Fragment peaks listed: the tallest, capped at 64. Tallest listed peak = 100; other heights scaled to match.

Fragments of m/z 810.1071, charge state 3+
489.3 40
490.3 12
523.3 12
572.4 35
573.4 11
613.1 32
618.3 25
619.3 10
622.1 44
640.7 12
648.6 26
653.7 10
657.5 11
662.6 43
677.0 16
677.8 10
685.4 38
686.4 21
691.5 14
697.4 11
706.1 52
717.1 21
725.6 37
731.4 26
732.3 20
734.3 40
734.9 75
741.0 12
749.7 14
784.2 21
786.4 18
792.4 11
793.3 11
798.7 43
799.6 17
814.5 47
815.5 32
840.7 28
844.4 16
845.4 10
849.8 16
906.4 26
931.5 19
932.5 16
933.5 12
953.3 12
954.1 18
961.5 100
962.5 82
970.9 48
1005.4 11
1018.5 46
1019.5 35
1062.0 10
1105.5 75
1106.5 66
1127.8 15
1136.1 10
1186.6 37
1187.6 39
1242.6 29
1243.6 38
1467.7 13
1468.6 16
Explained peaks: 489.3 -> y4+ | 490.3 -> y4+ isotope | 572.4 -> b3+ | 573.4 -> b3+ isotope | 618.3 -> y5+ | 619.3 -> y5+ isotope | 622.1 -> y11++ | 662.6 -> b9++ or y17+++ | 677.0 -> y12-H2O++ | 685.4 -> b4+ | 686.4 -> b4+ isotope | 697.4 -> b10-NH3++ or b10-H2O++ | 706.1 -> b10++ | 731.4 -> y6+ | 734.3 -> y13++ | 749.7 -> b11++ | 814.5 -> b5+ | 815.5 -> b5+ isotope | 844.4 -> y7+ | 845.4 -> y7+ isotope | 931.5 -> y8+ | 961.5 -> b6+ | 970.9 -> b15++ | 1018.5 -> y9+ | 1019.5 -> y9+ isotope | 1105.5 -> y10+ | 1106.5 -> y10+ isotope | 1127.8 -> b18++ | 1186.6 -> b8+ | 1242.6 -> y11+ | 1467.7 -> y13+
Candidates: {"(+229.16)-TIQIEFPQHSSSLLESLNR": "high"}
PTMs: a TMT 6/10/11-plex tag on the N-terminus
Elemental formula: C104[13C]4H175N28[15N]O34
Protein match: Zinc finger and BTB domain-containing protein 9 (ZBTB9, Q96C00)
Species: Homo sapiens

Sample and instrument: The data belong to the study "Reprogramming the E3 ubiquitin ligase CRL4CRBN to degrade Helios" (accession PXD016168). Origin (species): Homo sapiens. Sample details: run type: fraction series; strain: Jurkat; material: cells; health: T-cell acute lymphoblastic leukemia cell line; time: 4 hours; tmt channels: vehicle (DMSO) x3, ALV1 1 µM, ALV2 1 µM; fraction: 4. The proteins were cleaved with trypsin. Setup: Orbitrap Fusion Lumos, CID. Fragment tolerance: 0.5 m/z.